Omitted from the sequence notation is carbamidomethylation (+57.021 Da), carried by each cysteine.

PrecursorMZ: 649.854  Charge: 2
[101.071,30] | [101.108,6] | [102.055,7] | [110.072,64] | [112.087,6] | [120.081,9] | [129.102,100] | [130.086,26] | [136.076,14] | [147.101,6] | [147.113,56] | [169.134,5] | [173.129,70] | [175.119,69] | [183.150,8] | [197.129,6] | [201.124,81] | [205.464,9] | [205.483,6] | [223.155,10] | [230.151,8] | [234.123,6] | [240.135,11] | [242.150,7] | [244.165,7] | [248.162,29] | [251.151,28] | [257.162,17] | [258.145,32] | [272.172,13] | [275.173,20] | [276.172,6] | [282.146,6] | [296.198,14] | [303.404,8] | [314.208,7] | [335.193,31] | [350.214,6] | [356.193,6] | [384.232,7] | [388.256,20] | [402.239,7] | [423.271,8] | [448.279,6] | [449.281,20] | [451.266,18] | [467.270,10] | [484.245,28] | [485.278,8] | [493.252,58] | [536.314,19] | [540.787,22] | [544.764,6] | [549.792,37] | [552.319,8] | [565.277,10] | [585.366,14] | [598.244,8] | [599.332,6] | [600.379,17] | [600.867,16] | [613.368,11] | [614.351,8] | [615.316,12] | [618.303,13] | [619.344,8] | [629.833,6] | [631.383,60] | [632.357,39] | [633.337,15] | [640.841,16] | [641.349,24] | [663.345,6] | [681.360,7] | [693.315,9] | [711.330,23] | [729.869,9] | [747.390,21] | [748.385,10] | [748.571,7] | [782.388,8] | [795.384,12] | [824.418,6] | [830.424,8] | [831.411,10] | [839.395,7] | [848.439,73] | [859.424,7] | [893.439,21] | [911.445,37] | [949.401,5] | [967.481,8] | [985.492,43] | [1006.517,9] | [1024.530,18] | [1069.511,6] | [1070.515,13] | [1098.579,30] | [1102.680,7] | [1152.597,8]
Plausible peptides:
1. TVLHTETEIQK 99%
PTMs: none; Molecular formula: C56H95N15O20; Theoretical neutral mass: 1297.6878 Da; Explained intensity: 61%; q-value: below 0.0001; From protein: Guanine nucleotide exchange protein SMCR8 (SMCR8, Q8TEV9); Location: 207-217; Taxon: Homo sapiens; Order taken from the database: T7-E8
What each peak is:
  147.113 y1+
  275.173 y2+
  388.256 y3+
  747.390 y6+
  848.439 y7+
  985.492 y8+
  493.252 y8++
  1098.579 y9+
  549.792 y9++
  599.332 y10++
  201.124 b2+
  314.208 b3+
  451.266 b4+
  552.319 b5+
  681.360 b6+
  911.445 b8+
  1024.530 b9+
  1152.597 b10+
  129.102 y1-H2O+
  130.086 y1-NH3+
  257.162 y2-H2O+
  258.145 y2-NH3+
  830.424 y7-H2O+
  831.411 y7-NH3+
  967.481 y8-H2O+
  484.245 y8-H2O++
  540.787 y9-H2O++
  296.198 b3-H2O+
  663.345 b6-H2O+
  893.439 b8-H2O+
  1006.517 b9-H2O+
  173.129 a2+
  423.271 a4+
  640.841 prec-H2O++
  641.349 prec-NH3++
  223.155 LH-CO internal
  242.150 IQ internal
  251.151 LH internal
  101.071 immonium Q
  101.108 immonium K
  102.055 immonium E
  110.072 immonium H

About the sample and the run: The sample analysed here came from Homo sapiens. Protease used: trypsin. Measured on Q Exactive HF (HCD).